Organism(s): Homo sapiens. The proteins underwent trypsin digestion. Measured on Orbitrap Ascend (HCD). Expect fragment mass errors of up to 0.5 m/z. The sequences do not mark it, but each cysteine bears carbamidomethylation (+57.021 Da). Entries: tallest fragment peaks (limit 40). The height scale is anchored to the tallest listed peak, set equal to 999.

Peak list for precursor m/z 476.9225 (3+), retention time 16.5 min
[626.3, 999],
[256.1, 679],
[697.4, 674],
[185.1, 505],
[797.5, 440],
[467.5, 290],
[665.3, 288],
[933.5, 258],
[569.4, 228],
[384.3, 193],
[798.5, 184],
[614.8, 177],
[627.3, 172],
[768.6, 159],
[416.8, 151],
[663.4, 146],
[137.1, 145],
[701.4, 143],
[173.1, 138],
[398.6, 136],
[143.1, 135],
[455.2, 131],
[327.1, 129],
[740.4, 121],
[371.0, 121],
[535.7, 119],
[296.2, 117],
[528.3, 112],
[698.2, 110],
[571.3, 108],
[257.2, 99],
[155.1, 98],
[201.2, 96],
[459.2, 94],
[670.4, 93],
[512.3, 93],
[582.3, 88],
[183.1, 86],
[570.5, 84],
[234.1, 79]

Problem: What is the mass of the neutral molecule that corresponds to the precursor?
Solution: Subtract 1.00728 from the m/z and multiply the result by 3: 1427.746 Da.

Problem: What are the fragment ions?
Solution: a2 at 173.1, b2-18 at 183.1, y1 at 185.1, b2 at 201.2, y6^2 at 371.0, y8^2 at 467.5, y4 at 528.3, y9^2 at 535.7, y10^2 at 571.3, y11^2 at 614.8, y5-17 at 626.3, y5-17 iso1 at 627.3, y12^2 at 665.3, y6 at 740.4, y7 at 797.5, y7 iso1 at 798.5, y8 at 933.5

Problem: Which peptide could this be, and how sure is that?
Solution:
#1 VTSAHK[+8.0142]GPDETLR[+10.0083]: very high, 99%

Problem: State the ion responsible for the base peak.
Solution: The peak at m/z 626.3 is y5-17: the last 5 residues (DETLR), charge 1+ after loss of ammonia.

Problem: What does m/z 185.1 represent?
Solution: Assignment for m/z 185.1: y1, i.e. the last residue (R), charge 1+.